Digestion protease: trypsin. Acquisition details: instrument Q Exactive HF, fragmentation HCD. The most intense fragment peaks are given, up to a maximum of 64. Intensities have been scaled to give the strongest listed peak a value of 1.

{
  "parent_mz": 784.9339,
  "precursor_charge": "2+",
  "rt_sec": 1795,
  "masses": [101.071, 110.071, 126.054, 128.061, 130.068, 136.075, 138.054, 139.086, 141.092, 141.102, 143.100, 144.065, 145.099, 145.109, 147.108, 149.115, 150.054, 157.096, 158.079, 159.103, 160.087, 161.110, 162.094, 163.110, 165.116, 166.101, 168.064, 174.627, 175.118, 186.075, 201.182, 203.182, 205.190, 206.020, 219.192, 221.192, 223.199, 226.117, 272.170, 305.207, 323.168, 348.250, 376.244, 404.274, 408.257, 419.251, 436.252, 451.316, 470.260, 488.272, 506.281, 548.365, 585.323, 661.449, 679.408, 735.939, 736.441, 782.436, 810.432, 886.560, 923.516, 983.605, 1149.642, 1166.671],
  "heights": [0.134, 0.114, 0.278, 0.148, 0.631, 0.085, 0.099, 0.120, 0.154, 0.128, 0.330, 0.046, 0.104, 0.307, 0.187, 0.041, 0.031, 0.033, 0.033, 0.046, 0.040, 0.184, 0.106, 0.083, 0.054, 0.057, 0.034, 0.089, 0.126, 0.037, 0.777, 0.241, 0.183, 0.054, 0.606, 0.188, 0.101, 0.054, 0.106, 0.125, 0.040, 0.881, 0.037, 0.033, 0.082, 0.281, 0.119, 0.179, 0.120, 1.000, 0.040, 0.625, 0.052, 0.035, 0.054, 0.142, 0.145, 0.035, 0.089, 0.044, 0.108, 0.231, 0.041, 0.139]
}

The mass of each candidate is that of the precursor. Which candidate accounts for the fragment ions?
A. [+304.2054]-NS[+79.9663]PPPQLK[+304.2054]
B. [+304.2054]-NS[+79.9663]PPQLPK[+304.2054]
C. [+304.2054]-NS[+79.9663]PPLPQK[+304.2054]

Option B, [+304.2054]-NS[+79.9663]PPQLPK[+304.2054].

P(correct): 99%
Assignments:
101.071: imm Q
305.207: cleaved tag
323.168: internal PPQ
419.251: b1
436.252: internal PPQL
451.316: y1
488.272: b2-H3PO4
548.365: y2
585.323: b3-H3PO4
661.449: y3
735.939: precursor-H3PO4++
736.441: precursor-H3PO4++ isotope
810.432: b5-H3PO4
886.560: y5
923.516: b6-H3PO4
983.605: y6